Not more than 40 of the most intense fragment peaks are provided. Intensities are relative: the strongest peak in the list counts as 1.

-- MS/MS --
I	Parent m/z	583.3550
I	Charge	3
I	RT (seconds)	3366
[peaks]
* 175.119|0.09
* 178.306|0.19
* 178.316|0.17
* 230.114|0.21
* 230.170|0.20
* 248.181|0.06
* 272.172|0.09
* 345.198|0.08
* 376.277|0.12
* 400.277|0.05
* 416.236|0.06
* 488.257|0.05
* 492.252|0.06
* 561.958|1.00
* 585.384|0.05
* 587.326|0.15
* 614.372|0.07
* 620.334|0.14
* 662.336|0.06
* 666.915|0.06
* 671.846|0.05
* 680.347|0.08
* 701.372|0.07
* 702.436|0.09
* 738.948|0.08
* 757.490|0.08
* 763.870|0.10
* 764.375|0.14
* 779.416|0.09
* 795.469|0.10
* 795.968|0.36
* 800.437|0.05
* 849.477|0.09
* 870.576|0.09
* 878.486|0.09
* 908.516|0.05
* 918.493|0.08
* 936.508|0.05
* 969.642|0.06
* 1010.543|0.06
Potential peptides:
1. [+229.1629]-DAYTVVIQK[+229.1629]PR	0.99
Modifications: a TMT 6/10/11-plex tag on the N-terminus and a TMT 6/10/11-plex tag on K9 | Theoretical neutral mass: 1747.0398 Da | Backbone bonds with an ion: 9 of 10 | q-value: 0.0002 | Neutral mass: 1747.043 Da | Stretches of unproven order: Q8-K9
Matched peaks:
y1: 175.119
cleaved tag: 230.170
y2: 272.172
b1: 345.198
b2: 416.236
y8(2+): 585.384
b4-H2O: 662.336
y9(2+): 666.915
b4: 680.347
y10(2+): 702.436
b9(2+): 738.948
y4: 757.490
b5: 779.416
y5: 870.576
b6: 878.486
y6: 969.642

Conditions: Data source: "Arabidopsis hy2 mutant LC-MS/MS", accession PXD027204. Organism: Arabidopsis thaliana. Recorded for this sample: strain: Col-4; material: seedlings; genotype: wild type; medium: half-strength Murashige and Skoog, 1% sucrose, agar; fraction: 5. The proteins had been digested by trypsin. Fragmentation was carried out by HCD, with Orbitrap Fusion Lumos as the instrument.